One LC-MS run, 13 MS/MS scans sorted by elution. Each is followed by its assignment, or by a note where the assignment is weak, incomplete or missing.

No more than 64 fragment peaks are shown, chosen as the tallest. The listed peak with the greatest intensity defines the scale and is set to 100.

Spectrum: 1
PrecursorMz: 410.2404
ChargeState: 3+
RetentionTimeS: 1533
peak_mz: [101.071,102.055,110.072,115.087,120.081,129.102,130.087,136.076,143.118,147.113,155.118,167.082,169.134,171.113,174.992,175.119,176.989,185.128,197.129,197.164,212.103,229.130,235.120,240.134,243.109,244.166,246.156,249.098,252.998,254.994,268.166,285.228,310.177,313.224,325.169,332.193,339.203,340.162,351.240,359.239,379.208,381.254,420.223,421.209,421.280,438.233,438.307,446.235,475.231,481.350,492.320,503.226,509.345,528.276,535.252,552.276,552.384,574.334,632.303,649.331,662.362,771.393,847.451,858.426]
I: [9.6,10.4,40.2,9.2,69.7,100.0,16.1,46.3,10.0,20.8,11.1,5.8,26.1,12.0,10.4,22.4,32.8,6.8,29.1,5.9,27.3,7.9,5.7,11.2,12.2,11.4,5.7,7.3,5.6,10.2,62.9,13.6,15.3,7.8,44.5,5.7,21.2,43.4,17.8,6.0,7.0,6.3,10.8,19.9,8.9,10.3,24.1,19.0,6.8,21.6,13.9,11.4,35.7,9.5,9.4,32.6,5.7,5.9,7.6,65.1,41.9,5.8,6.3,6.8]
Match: KLPVAAPNQYK (confidence 0.99)
Elemental formula: C57H93N15O15; Calculated mass: 1227.6976 Da; Source protein: LD23647p (Dmel\CG5787, Q9VK59)
Annotated peaks: 129.102 -> y1-H2O | 649.331 -> y5 | 268.166 -> PVA internal | 136.076 -> Imm-Y | 325.169 -> y5++ | 340.162 -> PNQ internal | 509.345 -> b5 | 552.276 -> y4 | 438.307 -> b4 | 481.350 -> a5 | 339.203 -> PVAA internal | 147.113 -> y1 | 421.209 -> y3-NH3 | 130.087 -> y1-NH3 | 310.177 -> y2 | 492.320 -> b5-NH3 | 503.226 -> PNQY internal | 240.134 -> AAP internal | 420.223 -> y3-H2O | 438.233 -> y3 | 101.071 -> Imm-Q | 535.252 -> y4-NH3 | 421.280 -> b4-NH3 | 632.303 -> y5-NH3

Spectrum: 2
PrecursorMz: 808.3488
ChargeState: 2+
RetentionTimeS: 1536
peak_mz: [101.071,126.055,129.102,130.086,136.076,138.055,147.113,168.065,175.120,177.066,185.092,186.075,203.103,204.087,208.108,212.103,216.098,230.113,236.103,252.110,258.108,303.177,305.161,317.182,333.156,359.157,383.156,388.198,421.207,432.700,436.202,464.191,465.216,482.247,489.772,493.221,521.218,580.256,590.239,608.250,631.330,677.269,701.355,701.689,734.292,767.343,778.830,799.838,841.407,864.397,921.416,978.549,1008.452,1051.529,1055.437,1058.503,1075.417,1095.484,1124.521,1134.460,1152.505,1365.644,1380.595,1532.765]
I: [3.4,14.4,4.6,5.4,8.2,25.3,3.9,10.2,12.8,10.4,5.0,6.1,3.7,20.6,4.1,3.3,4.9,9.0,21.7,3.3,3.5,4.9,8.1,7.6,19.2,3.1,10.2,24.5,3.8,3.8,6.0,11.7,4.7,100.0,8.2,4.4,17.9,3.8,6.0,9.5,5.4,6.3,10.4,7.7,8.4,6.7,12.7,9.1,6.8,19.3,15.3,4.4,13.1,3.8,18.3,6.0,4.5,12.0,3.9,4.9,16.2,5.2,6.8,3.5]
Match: TTTQEPYDSDEMAK (confidence 0.60)
Annotated peaks: 1055.437 -> y9 | 799.838 -> prec-NH3++ | 136.076 -> Imm-Y | 130.086 -> y1-NH3 | 185.092 -> b2-H2O | 129.102 -> y1-H2O | 147.113 -> y1 | 203.103 -> b2 | 101.071 -> Imm-Q

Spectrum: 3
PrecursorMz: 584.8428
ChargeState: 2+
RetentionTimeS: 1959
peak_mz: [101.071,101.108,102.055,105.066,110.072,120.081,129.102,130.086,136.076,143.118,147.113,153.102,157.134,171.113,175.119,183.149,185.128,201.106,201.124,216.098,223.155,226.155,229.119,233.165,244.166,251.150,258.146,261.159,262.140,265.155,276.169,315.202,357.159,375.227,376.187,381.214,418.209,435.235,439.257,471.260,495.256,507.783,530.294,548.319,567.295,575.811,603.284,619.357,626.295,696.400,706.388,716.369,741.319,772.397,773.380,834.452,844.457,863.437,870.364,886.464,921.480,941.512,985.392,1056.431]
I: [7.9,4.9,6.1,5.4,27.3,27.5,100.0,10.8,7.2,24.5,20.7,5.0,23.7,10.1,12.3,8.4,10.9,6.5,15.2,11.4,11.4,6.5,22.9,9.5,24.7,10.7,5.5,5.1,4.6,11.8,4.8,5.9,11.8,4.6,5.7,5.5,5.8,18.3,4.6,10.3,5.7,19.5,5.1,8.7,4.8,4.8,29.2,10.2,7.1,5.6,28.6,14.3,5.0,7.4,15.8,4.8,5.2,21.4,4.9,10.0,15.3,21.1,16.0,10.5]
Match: KVPMQPLLDK (confidence 0.90)
Elemental formula: C53H93N13O14S; Calculated mass: 1167.6686 Da
Annotated peaks: 129.102 -> y1-H2O | 941.512 -> y8 | 147.113 -> y1 | 130.086 -> y1-NH3 | 471.260 -> y8++ | 101.071 -> Imm-Q | 844.457 -> y7 | 101.108 -> a1 | 567.295 -> b5-NH3 | 262.140 -> y2 | 375.227 -> y3

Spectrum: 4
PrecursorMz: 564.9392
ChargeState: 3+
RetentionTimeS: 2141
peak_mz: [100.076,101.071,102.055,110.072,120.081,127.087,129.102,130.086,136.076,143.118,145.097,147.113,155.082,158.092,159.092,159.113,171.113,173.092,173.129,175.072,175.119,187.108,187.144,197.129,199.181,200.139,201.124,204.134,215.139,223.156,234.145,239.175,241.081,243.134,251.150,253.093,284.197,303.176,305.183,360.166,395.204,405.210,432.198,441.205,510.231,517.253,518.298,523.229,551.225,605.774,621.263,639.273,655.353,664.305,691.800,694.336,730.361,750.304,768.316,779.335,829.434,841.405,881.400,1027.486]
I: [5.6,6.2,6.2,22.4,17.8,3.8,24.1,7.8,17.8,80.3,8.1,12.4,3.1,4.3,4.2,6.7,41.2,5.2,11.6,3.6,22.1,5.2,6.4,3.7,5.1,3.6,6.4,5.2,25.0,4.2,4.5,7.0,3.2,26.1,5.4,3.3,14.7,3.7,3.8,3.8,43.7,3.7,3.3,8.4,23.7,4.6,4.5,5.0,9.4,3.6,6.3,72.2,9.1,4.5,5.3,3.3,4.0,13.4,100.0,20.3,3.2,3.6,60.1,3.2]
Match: ATIQDHWFTNSSTGK (confidence 0.90)
Elemental formula: C74H109N21O25; Calculated mass: 1691.7903 Da
Annotated peaks: 129.102 -> y1-H2O | 110.072 -> Imm-H | 120.081 -> Imm-F | 147.113 -> y1 | 145.097 -> a2 | 130.086 -> y1-NH3 | 101.071 -> Imm-Q | 204.134 -> y2 | 173.092 -> b2 | 187.108 -> y2-NH3 | 159.092 -> Imm-W | 305.183 -> y3 | 841.405 -> y8 | 694.336 -> y7 | 1027.486 -> y9 | 155.082 -> b2-H2O

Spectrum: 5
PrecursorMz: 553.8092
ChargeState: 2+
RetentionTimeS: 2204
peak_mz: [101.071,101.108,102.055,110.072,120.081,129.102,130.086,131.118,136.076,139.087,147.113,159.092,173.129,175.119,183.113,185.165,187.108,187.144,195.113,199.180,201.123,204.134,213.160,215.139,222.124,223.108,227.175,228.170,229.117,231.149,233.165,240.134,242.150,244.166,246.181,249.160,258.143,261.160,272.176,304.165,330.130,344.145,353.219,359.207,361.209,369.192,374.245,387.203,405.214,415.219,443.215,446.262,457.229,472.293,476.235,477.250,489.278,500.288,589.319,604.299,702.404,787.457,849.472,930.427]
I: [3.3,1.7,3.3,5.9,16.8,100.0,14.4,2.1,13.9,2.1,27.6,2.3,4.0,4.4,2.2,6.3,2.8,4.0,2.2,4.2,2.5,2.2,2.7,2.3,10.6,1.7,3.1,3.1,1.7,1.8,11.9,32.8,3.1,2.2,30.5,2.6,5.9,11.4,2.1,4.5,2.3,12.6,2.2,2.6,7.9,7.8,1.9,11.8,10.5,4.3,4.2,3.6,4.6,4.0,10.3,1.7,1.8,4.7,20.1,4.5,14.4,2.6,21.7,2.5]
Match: EKFILDDVK (confidence 0.99)
Elemental formula: C51H83N11O16; Calculated mass: 1105.6019 Da
Annotated peaks: 129.102 -> y1-H2O | 240.134 -> b2-H2O | 246.181 -> y2 | 147.113 -> y1 | 849.472 -> y7 | 589.319 -> y5 | 120.081 -> Imm-F | 702.404 -> y6 | 130.086 -> y1-NH3 | 344.145 -> LDD internal | 233.165 -> FI-CO internal | 387.203 -> b3-H2O | 261.160 -> FI internal | 405.214 -> b3 | 476.235 -> y4 | 361.209 -> y3 | 258.143 -> b2 | 500.288 -> b4-H2O | 457.229 -> ILDD internal | 199.180 -> IL-CO internal | 443.215 -> LDDV internal | 102.055 -> a1 | 228.170 -> y2-H2O | 227.175 -> IL internal | 201.123 -> LD-CO internal | 330.130 -> DDV internal | 374.245 -> FIL internal | 101.108 -> Imm-K | 229.117 -> LD internal

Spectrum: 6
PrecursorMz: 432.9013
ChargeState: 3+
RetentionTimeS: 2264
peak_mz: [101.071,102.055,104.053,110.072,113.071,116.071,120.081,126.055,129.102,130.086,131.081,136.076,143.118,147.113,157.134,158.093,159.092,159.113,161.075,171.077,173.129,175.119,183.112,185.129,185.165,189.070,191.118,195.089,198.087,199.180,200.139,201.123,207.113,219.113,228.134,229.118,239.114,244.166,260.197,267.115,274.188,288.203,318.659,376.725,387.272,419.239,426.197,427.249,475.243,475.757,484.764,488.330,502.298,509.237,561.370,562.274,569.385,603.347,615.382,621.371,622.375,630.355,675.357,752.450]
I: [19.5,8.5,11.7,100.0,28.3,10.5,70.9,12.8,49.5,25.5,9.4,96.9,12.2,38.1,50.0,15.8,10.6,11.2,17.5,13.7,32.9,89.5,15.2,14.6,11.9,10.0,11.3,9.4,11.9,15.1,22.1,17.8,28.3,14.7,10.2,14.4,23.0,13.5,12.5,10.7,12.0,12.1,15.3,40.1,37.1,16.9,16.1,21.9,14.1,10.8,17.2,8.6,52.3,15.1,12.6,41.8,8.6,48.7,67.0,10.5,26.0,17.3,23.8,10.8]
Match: QSIDTHLDLVR (confidence 0.99)
Elemental formula: C55H93N17O19; Calculated mass: 1295.6834 Da
Annotated peaks: 110.072 -> Imm-H | 175.119 -> y1 | 615.382 -> y5 | 502.298 -> y4 | 376.725 -> y6++ | 387.272 -> y3 | 427.249 -> y7++ | 101.071 -> a1 | 484.764 -> y8++ | 426.197 -> b4-H2O | 158.093 -> y1-NH3 | 274.188 -> y2 | 198.087 -> b2-H2O | 475.757 -> y8-H2O++

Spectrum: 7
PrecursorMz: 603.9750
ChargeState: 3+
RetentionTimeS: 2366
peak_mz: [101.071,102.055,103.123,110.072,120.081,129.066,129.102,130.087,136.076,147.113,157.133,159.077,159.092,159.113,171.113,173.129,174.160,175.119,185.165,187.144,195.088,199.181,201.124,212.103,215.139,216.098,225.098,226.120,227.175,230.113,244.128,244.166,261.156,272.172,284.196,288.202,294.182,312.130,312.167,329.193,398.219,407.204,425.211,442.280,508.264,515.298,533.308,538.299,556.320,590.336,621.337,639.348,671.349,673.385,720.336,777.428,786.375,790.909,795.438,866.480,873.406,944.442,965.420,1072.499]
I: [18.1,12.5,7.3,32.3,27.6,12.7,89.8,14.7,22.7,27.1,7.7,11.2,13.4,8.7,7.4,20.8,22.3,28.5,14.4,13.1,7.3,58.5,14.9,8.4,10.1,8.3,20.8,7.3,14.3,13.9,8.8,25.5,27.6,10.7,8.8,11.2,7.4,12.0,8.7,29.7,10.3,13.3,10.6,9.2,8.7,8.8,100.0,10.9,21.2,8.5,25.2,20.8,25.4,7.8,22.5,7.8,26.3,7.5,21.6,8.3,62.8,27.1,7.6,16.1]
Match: SHSILTVGAASDDNLGPR (confidence 0.99)
Elemental formula: C75H124N24O28; Calculated mass: 1808.9017 Da; Source protein: Something that sticks like glue, isoform A (snama, Q9XZ21)
Annotated peaks: 873.406 -> y8 | 110.072 -> Imm-H | 329.193 -> y3 | 175.119 -> y1 | 944.442 -> y9 | 786.375 -> y7 | 671.349 -> y6 | 621.337 -> b6-H2O | 795.438 -> b8 | 556.320 -> y5 | 225.098 -> b2 | 639.348 -> b6 | 1072.499 -> y11 | 230.113 -> AAS internal | 407.204 -> b4-H2O | 312.130 -> b3 | 538.299 -> b5 | 272.172 -> y2 | 425.211 -> b4 | 398.219 -> b8++ | 442.280 -> y4 | 312.167 -> y3-NH3 | 212.103 -> AAS-H2O internal | 866.480 -> b9 | 777.428 -> b8-H2O

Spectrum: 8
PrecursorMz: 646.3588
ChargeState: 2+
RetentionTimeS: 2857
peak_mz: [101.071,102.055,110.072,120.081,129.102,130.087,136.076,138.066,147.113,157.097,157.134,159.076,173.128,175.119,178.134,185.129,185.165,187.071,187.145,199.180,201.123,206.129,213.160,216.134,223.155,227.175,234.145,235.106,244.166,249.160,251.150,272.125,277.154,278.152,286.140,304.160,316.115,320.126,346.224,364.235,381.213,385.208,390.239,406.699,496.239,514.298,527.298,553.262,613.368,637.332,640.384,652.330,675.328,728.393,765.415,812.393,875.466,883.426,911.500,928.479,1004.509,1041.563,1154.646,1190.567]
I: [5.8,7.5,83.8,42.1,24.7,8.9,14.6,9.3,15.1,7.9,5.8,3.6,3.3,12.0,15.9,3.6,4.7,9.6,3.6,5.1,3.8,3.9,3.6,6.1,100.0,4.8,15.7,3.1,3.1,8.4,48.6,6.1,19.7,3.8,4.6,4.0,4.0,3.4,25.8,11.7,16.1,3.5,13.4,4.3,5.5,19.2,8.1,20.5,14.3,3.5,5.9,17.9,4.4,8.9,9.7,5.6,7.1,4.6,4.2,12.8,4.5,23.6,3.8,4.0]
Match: HIIYIVGDFSK (confidence 0.99)
Elemental formula: C62H94N14O16; Calculated mass: 1290.6972 Da; Source protein: Apolipophorins (apolpp, Q9V496)
Annotated peaks: 223.155 -> a2 | 110.072 -> Imm-H | 251.150 -> b2 | 120.081 -> Imm-F | 346.224 -> b3-H2O | 129.102 -> y1-H2O | 1041.563 -> y9 | 553.262 -> y5 | 277.154 -> IY internal | 652.330 -> y6 | 381.213 -> y3 | 234.145 -> y2 | 147.113 -> y1 | 136.076 -> Imm-Y | 390.239 -> IIY internal | 928.479 -> y8 | 364.235 -> b3 | 765.415 -> y7 | 130.087 -> y1-NH3 | 249.160 -> IY-CO internal | 527.298 -> b4 | 216.134 -> y2-H2O | 272.125 -> VGD internal | 640.384 -> b5 | 496.239 -> y4 | 199.180 -> II-CO internal | 227.175 -> II internal | 185.165 -> IV-CO internal | 911.500 -> b8 | 1154.646 -> y10 | 213.160 -> IV internal | 385.208 -> IVGD internal | 320.126 -> GDF internal | 235.106 -> FS internal
Likely interfering peptide: VGEEFDVPLER, 2+, precursor 645.33. Ions: 157.097 -> b2 | 175.119 -> y1 | 286.140 -> b3 | 304.160 -> y2 | 514.298 -> y4 | 613.368 -> y5 | 728.393 -> y6 | 875.466 -> y7 | 1004.509 -> y8 | 1190.567 -> y10

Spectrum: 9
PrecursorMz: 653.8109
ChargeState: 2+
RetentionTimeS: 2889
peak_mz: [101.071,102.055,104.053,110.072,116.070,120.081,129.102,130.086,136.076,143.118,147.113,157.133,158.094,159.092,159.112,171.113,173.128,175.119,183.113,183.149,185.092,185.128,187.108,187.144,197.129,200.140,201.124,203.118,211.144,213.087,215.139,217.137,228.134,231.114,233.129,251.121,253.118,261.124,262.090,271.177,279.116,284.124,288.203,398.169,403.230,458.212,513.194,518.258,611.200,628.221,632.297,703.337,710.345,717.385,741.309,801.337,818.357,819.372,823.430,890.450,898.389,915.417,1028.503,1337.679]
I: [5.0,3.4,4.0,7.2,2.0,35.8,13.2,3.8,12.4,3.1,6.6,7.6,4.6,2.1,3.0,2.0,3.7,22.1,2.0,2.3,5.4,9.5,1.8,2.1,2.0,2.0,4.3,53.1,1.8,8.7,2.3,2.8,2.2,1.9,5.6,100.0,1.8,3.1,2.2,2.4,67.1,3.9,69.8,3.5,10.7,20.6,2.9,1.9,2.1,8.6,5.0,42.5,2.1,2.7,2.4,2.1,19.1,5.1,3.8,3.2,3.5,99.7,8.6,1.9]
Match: FMIPDANDDIR (confidence 0.99)
Elemental formula: C56H87N15O19S; Calculated mass: 1305.6023 Da; Source protein: QKR58E-1 (qkr58E-1, O44435)
Annotated peaks: 251.121 -> a2 | 915.417 -> y8 | 288.203 -> y2 | 279.116 -> b2 | 703.337 -> y6 | 120.081 -> Imm-F | 175.119 -> y1 | 458.212 -> y8++ | 818.357 -> y7 | 403.230 -> y3 | 213.087 -> PD internal | 1028.503 -> y9 | 628.221 -> PDANDD internal | 185.092 -> PD-CO internal | 632.297 -> y5 | 158.094 -> y1-NH3 | 104.053 -> Imm-M | 284.124 -> PDA internal | 898.389 -> y8-NH3 | 398.169 -> PDAN internal | 513.194 -> PDAND internal | 271.177 -> y2-NH3 | 183.149 -> IP-CO internal | 801.337 -> y7-NH3 | 518.258 -> y4 | 211.144 -> IP internal

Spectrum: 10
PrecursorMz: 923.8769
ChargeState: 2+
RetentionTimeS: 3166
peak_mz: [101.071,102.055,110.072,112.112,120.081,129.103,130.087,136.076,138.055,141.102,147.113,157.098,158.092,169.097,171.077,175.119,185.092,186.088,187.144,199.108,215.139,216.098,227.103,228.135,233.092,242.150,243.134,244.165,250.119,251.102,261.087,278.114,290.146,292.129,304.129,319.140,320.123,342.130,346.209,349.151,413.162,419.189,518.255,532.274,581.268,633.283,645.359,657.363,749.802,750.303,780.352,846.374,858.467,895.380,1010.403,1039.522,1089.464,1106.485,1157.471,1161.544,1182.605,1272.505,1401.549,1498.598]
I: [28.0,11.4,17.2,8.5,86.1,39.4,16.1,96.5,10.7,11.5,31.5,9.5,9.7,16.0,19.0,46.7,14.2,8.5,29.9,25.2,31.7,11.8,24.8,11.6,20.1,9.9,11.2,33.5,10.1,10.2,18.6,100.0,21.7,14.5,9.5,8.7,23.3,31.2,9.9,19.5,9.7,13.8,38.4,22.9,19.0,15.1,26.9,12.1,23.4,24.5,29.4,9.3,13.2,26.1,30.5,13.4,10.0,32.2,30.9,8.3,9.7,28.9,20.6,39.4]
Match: YNAPEDFDDFDVEDR (confidence 0.99)
Elemental formula: C80H107N19O32; Calculated mass: 1845.7330 Da; Source protein: Nuclear RNA export factor 1 (sbr, Q9U1H9)
Annotated peaks: 278.114 -> b2 | 136.076 -> Imm-Y | 120.081 -> Imm-F | 175.119 -> y1 | 1498.598 -> y12 | 518.255 -> y4 | 342.130 -> PED internal | 1157.471 -> y9 | 1010.403 -> y8 | 780.352 -> y6 | 1272.505 -> y10 | 895.380 -> y7 | 199.108 -> PE-CO internal | 227.103 -> PE internal | 750.303 -> y12++ isotope | 749.802 -> y12++ | 290.146 -> y2 | 1401.549 -> y11 | 349.151 -> b3 | 261.087 -> b2-NH3 | 169.097 -> AP internal | 633.283 -> y5 | 419.189 -> y3 | 141.102 -> AP-CO internal | 102.055 -> Imm-E | 250.119 -> a2 | 158.092 -> y1-NH3 | 186.088 -> NA internal

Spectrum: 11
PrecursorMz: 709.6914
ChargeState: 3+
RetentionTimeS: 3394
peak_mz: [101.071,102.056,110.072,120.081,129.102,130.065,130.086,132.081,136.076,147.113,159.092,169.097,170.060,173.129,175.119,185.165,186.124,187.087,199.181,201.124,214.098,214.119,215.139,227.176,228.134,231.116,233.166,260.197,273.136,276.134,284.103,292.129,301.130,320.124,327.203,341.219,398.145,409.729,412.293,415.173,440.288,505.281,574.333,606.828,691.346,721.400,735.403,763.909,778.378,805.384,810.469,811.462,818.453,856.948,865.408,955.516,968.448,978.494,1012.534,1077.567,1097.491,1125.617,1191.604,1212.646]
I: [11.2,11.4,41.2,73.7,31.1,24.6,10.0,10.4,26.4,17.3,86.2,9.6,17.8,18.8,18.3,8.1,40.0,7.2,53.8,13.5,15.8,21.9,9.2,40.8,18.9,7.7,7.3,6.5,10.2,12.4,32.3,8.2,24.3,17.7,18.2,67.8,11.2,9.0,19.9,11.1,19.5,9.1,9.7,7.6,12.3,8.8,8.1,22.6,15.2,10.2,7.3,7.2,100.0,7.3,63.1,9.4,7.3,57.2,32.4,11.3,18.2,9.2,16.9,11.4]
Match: WNNWGGSLSIGHPFAATGVR (confidence 0.99)
Elemental formula: C97H139N29O26; Calculated mass: 2126.0446 Da; Source protein: acetyl-CoA C-acyltransferase (Mtpbeta, O77466)
Annotated peaks: 818.453 -> y8 | 159.092 -> Imm-W | 120.081 -> Imm-F | 110.072 -> Imm-H | 1012.534 -> y10 | 284.103 -> b2-NH3 | 301.130 -> b2 | 763.909 -> y16++ | 175.119 -> y1 | 1212.646 -> y12 | 398.145 -> b3-NH3 | 415.173 -> b3 | 273.136 -> a2 | 574.333 -> y6 | 955.516 -> y9 | 1125.617 -> y11 | 409.729 -> y8++ | 721.400 -> y7 | 735.403 -> y15++ | 606.828 -> y12++ | 856.948 -> y17++

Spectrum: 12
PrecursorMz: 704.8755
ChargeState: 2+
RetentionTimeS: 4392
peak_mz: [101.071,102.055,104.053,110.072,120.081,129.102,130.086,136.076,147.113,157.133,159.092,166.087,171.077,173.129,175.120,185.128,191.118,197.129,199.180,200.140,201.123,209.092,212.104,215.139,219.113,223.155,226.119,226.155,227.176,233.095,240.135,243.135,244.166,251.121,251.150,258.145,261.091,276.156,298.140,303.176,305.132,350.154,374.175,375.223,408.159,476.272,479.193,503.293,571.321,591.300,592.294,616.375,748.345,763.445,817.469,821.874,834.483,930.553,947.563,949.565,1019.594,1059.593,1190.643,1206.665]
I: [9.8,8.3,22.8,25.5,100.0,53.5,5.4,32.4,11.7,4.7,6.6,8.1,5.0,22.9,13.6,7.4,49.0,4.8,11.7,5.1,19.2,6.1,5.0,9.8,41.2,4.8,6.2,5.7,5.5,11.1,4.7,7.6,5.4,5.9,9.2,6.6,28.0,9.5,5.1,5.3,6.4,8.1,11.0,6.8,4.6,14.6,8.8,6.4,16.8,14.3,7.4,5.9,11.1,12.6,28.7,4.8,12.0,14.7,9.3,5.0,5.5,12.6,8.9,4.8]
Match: AFMEILIDTVEK (confidence 0.99)
Elemental formula: C64H105N13O20S; Calculated mass: 1407.7320 Da; Source protein: Protein purity of essence (poe, Q9VLT5)
Annotated peaks: 120.081 -> Imm-F | 129.102 -> y1-H2O | 191.118 -> a2 | 219.113 -> b2 | 817.469 -> y7 | 261.091 -> ME internal | 173.129 -> TV-CO internal | 104.053 -> Imm-M | 201.123 -> TV internal | 930.553 -> y8 | 476.272 -> y4 | 591.300 -> y5 | 1059.593 -> y9 | 199.180 -> IL-CO internal | 147.113 -> y1 | 233.095 -> ME-CO internal | 374.175 -> MEI internal | 215.139 -> EI-CO internal | 276.156 -> y2 | 1190.643 -> y10 | 479.193 -> b4 | 102.055 -> Imm-E | 350.154 -> b3 | 243.135 -> EI internal | 375.223 -> y3 | 258.145 -> y2-H2O | 227.176 -> IL internal | 130.086 -> y1-NH3 | 408.159 -> FME internal

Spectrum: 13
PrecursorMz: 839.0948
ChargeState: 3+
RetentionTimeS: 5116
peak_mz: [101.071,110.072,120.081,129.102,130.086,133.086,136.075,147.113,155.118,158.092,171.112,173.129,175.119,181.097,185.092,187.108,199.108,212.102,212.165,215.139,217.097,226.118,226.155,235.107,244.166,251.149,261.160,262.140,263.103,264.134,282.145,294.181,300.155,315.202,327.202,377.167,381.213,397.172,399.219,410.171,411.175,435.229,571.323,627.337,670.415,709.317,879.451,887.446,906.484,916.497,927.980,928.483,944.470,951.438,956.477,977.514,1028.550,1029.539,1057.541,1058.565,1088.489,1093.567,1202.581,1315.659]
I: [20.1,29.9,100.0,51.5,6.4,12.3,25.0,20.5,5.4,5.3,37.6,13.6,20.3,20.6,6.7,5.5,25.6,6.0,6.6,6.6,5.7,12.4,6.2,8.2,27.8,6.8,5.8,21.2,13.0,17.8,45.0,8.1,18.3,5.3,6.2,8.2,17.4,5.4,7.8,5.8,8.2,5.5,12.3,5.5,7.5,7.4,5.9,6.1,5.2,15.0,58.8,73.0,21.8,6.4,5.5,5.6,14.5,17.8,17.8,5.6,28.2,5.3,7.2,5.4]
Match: FDPTTVPTITQLLHEINAFDDK (confidence 0.90)
Elemental formula: C114H175N27O37; Calculated mass: 2514.2642 Da; Source protein: DNA primase small subunit (Prim1, Q24317)
Annotated peaks: 120.081 -> Imm-F | 928.483 -> y16++ isotope | 927.980 -> y16++ | 129.102 -> y1-H2O | 282.145 -> PTT-H2O internal | 110.072 -> Imm-H | 1088.489 -> y9 | 262.140 -> y2 | 147.113 -> y1 | 101.071 -> Imm-Q | 300.155 -> PTT internal | 263.103 -> b2 | 377.167 -> y3 | 235.107 -> a2 | 709.317 -> y6 | 951.438 -> y8 | 130.086 -> y1-NH3 | 879.451 -> y15++ | 977.514 -> y17++

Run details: The sample was taken from Drosophila melanogaster. The sample: strain: w1118; material: ovary; genotype: wild type (control); time: 3-5 days old; treatment: Nxf3 immunoprecipitation; extract: anti-Nxf3 immunoprecipitate, on-bead trypsin digest. Proteins were digested with trypsin. MS2 spectra: HCD, acquired on Q Exactive HF.